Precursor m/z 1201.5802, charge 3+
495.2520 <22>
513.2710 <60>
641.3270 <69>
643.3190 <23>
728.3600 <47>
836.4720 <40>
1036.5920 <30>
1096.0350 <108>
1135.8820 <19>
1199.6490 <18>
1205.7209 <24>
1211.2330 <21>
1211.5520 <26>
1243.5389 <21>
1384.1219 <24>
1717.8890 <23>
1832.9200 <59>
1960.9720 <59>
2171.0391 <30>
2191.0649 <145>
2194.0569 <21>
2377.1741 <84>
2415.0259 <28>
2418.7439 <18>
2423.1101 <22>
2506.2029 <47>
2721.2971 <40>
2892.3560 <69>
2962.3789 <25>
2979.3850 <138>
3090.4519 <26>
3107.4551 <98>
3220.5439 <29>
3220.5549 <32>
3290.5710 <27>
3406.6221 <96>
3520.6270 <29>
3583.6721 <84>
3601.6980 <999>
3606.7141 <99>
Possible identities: none found
Measured neutral mass: 3601.719 Da

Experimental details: Proteins were cut into peptides with trypsin. MS used: Q Exactive.